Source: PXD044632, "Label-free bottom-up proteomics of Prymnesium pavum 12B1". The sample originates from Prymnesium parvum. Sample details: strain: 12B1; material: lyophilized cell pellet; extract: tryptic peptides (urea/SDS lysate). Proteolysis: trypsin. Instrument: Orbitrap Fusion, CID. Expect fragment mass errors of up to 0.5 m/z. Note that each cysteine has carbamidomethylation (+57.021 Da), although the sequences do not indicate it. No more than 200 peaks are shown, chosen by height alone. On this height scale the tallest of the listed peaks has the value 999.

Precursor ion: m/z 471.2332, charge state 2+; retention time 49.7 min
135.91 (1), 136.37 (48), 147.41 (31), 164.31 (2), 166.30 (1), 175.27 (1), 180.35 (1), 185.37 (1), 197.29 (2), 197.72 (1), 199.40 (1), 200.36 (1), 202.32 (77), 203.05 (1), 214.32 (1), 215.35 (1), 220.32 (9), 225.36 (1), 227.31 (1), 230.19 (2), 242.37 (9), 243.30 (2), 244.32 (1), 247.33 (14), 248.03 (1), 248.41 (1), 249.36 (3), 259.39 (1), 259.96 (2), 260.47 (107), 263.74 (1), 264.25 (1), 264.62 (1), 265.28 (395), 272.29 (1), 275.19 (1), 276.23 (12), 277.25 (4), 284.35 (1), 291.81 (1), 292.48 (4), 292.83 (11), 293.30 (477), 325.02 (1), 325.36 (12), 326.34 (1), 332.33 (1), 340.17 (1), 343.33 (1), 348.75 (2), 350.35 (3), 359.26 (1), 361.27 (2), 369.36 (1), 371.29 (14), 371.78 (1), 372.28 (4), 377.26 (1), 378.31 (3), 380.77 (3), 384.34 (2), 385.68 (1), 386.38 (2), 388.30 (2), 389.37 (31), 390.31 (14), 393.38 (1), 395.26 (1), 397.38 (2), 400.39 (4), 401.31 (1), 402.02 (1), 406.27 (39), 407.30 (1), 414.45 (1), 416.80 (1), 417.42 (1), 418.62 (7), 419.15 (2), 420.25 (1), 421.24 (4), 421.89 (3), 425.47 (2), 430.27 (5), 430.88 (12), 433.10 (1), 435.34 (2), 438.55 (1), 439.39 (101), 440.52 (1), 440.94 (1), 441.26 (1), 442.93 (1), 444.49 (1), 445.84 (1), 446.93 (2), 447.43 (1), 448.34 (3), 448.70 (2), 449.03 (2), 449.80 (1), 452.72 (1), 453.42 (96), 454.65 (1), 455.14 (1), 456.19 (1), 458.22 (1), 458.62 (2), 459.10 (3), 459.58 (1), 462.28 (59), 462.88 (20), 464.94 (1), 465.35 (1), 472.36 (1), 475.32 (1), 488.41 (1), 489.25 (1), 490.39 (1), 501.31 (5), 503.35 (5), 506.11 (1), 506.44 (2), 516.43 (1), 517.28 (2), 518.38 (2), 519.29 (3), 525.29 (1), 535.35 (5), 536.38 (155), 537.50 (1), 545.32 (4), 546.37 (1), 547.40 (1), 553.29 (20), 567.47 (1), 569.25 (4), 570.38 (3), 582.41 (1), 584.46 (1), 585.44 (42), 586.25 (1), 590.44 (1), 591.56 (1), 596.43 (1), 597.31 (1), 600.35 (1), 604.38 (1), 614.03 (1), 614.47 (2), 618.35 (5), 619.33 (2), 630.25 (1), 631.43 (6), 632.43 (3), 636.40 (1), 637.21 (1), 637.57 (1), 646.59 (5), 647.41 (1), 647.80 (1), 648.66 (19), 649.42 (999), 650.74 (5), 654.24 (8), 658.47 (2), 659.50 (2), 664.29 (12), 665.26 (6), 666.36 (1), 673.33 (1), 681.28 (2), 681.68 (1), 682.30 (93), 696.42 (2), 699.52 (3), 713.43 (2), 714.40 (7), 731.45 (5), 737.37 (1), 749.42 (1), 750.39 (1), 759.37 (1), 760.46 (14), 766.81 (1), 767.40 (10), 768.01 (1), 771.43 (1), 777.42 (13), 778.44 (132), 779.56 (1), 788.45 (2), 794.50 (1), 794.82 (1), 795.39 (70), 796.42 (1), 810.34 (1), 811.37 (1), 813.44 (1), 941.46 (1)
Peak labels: [(389.37, "y3 +EIK"), (536.38, "y4 +M[+15.9949]"), (649.42, "y5 +I"), (778.44, "y6 +E"), (293.30, "b2 +YE"), (406.27, "b3 +I"), (553.29, "b4 +M[+15.9949]"), (682.30, "b5 +E"), (795.39, "b6 +I"), (265.28, "a2"), (462.28, "p-H2O 2+"), (407.30, "b3 M+1"), (537.50, "y4 M+1"), (779.56, "y6 M+1"), (796.42, "b6 M+1")]
Top candidate: YEIM[+15.9949]EIK
Conf.: 0.99
Formula: C42H68N8O14S; Theoretical neutral mass: 940.4576 Da; Error: -6.1 ppm; Bonds covered: 6 of 6; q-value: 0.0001